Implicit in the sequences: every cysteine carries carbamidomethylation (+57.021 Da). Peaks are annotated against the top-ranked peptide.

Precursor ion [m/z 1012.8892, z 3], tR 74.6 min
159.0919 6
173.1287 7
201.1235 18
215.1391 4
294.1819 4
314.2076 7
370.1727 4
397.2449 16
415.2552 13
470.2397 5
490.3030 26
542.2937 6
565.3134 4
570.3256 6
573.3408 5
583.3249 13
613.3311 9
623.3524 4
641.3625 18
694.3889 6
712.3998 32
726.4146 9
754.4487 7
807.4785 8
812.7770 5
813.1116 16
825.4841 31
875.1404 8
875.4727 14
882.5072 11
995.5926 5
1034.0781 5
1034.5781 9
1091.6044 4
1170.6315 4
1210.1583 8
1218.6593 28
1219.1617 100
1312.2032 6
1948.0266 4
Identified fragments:
- y2 +FK, 294.1819
- y4 +PV, 490.3030
- y19 2+, 1034.0781
- y23 2+, 1218.6593
- b2 +TV, 201.1235
- b3 +L, 314.2076
- b4 +T, 415.2552
- y23-NH3 2+, 1210.1583
- b4-H2O, 397.2449
- b5-H2O, 583.3249
- a2, 173.1287
- int(PGTN), 370.1727
- immonium W, 159.0919
- y19 2+ M+1, 1034.5781
ID: TVLTWPGTNPTLSSILLNSHTDVVPVFK
Certainty: good
Lower-ranked matches: -
Calculated mass: 3035.6332 Da | Protein: Aminoacylase-1 (ACY1, Q03154) | Protein positions: 61-88 | Protein's organism: Homo sapiens | Order taken from the database: T1-V2, P6-N9, P10-V24, P25-V26, F27-K28

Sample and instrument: Derived from Homo sapiens. Recorded for this sample: clinical group: histologically normal; time: adult; material: kidney; extract: basic reversed-phase peptide fractionation; method: basic reversed-phase fractionation, LTQ Orbitrap Velos; fraction: 01. Fragmented using HCD.